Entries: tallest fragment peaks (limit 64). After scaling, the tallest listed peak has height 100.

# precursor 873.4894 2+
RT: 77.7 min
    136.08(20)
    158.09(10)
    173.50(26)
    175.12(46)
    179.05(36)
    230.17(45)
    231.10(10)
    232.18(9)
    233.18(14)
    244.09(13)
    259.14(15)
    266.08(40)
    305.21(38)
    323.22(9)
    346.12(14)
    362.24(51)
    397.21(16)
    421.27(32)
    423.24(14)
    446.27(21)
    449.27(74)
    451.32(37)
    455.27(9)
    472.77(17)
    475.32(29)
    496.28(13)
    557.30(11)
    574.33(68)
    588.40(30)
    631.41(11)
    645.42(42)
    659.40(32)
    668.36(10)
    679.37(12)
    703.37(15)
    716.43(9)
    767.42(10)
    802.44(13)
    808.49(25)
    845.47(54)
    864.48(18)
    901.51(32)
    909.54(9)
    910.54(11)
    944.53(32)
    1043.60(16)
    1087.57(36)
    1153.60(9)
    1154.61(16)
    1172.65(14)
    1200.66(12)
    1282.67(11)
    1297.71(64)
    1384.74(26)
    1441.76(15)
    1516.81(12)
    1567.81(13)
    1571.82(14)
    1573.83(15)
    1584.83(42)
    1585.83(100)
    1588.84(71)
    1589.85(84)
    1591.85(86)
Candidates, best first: {"(tmtpro)-GSPLGEVVEQGLTR": "near certain"}
Modified residues: a TMTpro tag on the N-terminus | Elemental formula: C69[13C]7H129N19[15N]2O25 | Calculated monoisotopic mass: 1744.9644 Da | Share of listed intensity explained: 44% | Cleavages seen: 11 of 13 | Neutral mass: 1744.964 Da | Order taken from the database: G11-T13
Marked peaks:
| m/z | ion |
|---|---|
| 175.12 | y(1) |
| 446.27 | y(4) |
| 574.33 | y(5) |
| 703.37 | y(6) |
| 802.44 | y(7) |
| 901.51 | y(8) |
| 1087.57 | y(10) |
| 1200.66 | y(11) |
| 1297.71 | y(12) |
| 1384.74 | y(13) |
| 362.24 | b(1) |
| 449.27 | b(2) |
| 659.40 | b(4) |
| 716.43 | b(5) |
| 845.47 | b(6) |
| 944.53 | b(7) |
| 1043.60 | b(8) |
| 1172.65 | b(9) |
| 158.09 | y(1)-NH3 |
| 259.14 | y(2)-NH3 |
| 557.30 | y(5)-NH3 |
| 421.27 | a(2) |
| 631.41 | a(4) |
| 864.48 | precursor-H2O 2+ |
| 397.21 | int(PLGE) |
| 496.28 | int(PLGEV) |
| 305.21 | intact tag |

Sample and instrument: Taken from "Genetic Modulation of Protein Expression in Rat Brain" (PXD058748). The sample was sourced from Rattus norvegicus. Experimental condition: material: whole brain. Protein digestion was performed with trypsin. The instrument was Orbitrap Fusion, and the fragmentation method was HCD.